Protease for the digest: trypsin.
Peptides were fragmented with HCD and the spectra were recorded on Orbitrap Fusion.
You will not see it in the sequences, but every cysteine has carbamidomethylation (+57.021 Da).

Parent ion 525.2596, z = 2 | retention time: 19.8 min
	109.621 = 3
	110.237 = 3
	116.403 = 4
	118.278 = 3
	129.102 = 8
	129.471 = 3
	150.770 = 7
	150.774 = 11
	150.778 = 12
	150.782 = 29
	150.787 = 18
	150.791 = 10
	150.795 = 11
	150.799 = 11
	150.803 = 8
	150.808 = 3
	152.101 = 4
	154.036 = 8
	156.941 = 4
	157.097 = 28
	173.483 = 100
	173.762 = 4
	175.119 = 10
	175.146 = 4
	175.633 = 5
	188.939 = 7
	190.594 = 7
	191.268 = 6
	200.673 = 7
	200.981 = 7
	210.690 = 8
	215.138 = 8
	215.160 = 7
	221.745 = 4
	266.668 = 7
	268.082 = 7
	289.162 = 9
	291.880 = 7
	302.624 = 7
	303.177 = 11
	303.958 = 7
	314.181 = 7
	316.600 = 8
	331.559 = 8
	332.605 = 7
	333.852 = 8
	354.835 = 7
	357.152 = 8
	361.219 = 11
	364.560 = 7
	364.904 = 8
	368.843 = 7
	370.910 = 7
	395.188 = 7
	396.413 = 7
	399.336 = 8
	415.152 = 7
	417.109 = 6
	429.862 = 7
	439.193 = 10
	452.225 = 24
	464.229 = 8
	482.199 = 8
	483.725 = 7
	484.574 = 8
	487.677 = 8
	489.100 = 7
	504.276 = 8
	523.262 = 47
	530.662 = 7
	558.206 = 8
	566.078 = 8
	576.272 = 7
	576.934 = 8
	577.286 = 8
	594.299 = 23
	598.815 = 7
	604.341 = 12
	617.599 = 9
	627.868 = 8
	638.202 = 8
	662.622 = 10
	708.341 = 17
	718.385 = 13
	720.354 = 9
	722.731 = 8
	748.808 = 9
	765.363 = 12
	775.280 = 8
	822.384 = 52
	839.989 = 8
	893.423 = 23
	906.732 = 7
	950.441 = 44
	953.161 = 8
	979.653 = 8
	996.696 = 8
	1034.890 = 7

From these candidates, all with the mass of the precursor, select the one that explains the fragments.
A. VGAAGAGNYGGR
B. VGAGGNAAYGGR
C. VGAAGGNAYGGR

Which one? B, VGAGGNAAYGGR. Matched b and y ions stand at 7 for A, 11 for B and 8 for C.

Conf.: 99%
Peak annotations:
* 129.102 = a2
* 157.097 = b2
* 175.119 = y1
* 289.162 = y3
* 439.193 = b6-NH3
* 452.225 = y4
* 523.262 = y5
* 594.299 = y6
* 708.341 = y7
* 765.363 = y8
* 822.384 = y9
* 893.423 = y10
* 950.441 = y11